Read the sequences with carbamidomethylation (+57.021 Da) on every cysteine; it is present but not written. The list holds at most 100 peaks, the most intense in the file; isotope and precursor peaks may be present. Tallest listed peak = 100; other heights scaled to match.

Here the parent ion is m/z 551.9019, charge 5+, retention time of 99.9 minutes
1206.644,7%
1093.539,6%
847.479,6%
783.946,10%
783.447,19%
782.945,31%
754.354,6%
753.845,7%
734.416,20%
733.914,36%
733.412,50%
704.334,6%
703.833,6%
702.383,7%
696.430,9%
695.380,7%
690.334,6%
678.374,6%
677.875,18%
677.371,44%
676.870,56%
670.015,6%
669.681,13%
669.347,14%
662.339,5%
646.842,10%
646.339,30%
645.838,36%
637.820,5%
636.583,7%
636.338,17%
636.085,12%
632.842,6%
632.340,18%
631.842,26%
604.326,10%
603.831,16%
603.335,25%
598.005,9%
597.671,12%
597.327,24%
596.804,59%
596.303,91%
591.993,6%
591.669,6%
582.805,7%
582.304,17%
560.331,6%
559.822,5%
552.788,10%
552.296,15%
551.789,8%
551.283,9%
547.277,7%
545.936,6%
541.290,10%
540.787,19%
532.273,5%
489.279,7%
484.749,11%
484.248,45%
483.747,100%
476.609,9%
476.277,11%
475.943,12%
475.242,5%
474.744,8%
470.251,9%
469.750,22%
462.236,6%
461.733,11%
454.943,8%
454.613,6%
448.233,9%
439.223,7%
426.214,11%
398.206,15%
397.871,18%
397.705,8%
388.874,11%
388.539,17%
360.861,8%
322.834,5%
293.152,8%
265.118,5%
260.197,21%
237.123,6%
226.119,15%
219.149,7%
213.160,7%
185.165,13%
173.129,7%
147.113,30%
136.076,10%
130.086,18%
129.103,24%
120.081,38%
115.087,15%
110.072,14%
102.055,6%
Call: EGRRASHTAPQVLFSHREPPLELK
Est. probability: 0.99
Other possibilities: n/a
Modified residues: none
Calculated monoisotopic mass: 2754.4678 Da
Mass error: +1.9 ppm
Bond coverage: 12 of 23
Taxon: Homo sapiens
Neutral mass: 2754.473 Da
Fragment matches: b9^2 (483.75) | b11^2 (596.30) | b11^2 M+1 (596.80) | y11^2 (676.87) | y12^2 (733.41) | b9^2 M+1 (484.25) | y11^2 M+1 (677.37) | immonium F (120.08) | b12^2 (645.84) | y12^2 M+1 (733.91) | y13^2 (782.95) | b12^2 M+1 (646.34) | y1 (147.11) | y10^2 (603.34) | y1-H2O (129.10) | y2 (260.20) | y12^2 M+2 (734.42) | y13^2 M+1 (783.45) | b11^3 (397.87) | y1-NH3 (130.09) | y11^2 M+2 (677.88) | y10^2 M+1 (603.83) | internal TAPQ (398.21) | internal PQ (226.12) | immonium H (110.07) | internal VL-CO (185.17) | b9^2 M+2 (484.75) | b12^2 M+2 (646.84) | y13^2 M+2 (783.95) | y6 (696.43) | b8^2 (448.23) | b9-H2O^2 (474.74) | b7^2 (397.71) | b13^2 (702.38) | b8-H2O^2 (439.22) | internal VL (213.16) | y12^3 (489.28) | y11^2 M+3 (678.37) | a1 (102.06) | b10^2 (532.27) | b9^3 (322.83) | b9-H2O^2 M+1 (475.24) | y9^2 (559.82)

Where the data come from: The origin of the sample is Homo sapiens. Cleavage enzyme: trypsin. Fragmented using HCD.